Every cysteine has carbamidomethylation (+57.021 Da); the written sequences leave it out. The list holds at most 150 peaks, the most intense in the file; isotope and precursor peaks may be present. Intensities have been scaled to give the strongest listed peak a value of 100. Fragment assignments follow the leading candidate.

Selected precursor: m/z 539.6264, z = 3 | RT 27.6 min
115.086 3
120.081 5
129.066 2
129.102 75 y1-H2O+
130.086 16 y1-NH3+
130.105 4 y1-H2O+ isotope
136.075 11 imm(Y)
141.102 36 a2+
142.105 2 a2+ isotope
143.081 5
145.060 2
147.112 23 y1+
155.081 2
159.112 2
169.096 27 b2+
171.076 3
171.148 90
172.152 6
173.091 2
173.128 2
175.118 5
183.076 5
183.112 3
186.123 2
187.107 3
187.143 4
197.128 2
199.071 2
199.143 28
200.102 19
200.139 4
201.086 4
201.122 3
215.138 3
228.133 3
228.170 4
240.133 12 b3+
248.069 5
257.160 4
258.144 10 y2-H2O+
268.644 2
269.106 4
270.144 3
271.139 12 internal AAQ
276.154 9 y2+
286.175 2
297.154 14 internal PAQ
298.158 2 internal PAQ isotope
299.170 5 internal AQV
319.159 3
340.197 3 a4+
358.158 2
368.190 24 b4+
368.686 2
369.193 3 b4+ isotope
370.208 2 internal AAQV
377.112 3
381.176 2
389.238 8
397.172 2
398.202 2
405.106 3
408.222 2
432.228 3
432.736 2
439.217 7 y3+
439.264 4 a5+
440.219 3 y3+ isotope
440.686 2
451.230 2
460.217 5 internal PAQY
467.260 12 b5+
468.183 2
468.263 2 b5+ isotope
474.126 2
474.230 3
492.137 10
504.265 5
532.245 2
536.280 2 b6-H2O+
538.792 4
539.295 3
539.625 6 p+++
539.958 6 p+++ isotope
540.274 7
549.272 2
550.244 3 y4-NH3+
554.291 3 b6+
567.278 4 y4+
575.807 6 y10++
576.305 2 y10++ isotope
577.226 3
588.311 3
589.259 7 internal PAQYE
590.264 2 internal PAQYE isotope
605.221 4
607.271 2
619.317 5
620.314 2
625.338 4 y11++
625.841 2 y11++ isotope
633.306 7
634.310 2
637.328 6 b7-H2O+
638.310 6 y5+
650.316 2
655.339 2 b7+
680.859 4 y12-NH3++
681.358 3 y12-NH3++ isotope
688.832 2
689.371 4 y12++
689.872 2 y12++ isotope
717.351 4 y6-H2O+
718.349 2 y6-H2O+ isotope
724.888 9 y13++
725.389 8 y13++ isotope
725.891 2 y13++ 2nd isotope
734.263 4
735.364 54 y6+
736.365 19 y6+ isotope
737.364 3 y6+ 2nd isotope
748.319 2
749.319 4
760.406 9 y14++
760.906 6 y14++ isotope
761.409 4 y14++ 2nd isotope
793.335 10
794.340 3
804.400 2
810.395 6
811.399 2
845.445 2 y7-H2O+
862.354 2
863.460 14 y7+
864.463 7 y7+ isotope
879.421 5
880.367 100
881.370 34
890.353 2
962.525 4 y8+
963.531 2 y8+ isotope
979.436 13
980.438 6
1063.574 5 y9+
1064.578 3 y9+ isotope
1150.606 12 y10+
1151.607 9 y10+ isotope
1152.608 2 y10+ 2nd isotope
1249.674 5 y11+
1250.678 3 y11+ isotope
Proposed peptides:
1. PAAQVSTVKPAQYEK, 0.99
Modifications: none
Theoretical neutral mass: 1615.8570 Da
Matched intensity: 52%
Bond coverage: 14 of 14
Organism: Sparus aurata
Observed mass: 1615.857 Da
Residues whose order the peaks leave open: none

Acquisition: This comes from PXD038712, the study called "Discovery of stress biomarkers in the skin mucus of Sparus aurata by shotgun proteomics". Sampled organism(s): Sparus aurata. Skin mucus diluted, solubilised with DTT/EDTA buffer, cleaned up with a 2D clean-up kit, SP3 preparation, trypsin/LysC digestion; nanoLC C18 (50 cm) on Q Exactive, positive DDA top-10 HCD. Sample details: material: skin mucus; treatment: hypoxia. Proteins were digested with trypsin. Instrument used: Q Exactive.